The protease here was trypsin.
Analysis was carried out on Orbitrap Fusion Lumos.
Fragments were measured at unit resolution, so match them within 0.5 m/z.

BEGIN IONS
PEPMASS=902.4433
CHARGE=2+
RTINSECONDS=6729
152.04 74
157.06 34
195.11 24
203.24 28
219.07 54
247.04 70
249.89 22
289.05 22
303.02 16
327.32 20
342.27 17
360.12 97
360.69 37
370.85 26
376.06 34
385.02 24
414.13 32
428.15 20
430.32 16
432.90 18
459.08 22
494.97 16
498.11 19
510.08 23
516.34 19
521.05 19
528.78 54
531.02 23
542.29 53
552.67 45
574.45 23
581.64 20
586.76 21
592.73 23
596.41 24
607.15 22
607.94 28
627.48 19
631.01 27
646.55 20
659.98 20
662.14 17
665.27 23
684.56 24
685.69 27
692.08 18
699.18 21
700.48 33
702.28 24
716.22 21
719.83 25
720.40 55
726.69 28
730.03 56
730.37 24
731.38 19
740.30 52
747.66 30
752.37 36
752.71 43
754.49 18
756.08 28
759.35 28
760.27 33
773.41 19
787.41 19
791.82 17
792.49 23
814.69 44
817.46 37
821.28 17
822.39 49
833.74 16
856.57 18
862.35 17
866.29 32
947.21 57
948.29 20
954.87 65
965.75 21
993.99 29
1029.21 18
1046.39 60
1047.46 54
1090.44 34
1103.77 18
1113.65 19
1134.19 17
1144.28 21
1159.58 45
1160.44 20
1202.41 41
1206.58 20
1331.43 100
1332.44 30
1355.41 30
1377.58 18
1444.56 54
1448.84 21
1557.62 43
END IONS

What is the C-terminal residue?
The residue is arginine (R).

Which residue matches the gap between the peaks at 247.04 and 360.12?
The residue mass of leucine or isoleucine (L/I) is 113.08, which matches the gap of 113.08.

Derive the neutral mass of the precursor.
With 1.00728 as the proton mass, (m/z − 1.00728) × 2 = 1802.872 Da.

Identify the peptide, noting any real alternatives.
1. M(+15.99)VLIGDIVGDDEDAVAR 99%

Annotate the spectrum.
157.06 = y1-H2O+; 219.07 = a2+; 247.04 = b2+; 360.12 = b3+; 531.02 = y5+; 730.37 = a7+; 740.30 = b7-H2O+; 947.21 = y9+; 948.29 = y9+ M+1; 1046.39 = y10+; 1144.28 = b11+; 1159.58 = y11+; 1160.44 = y11+ M+1; 1331.43 = y13+; 1332.44 = y13+ M+1; 1444.56 = y14+; 1557.62 = y15+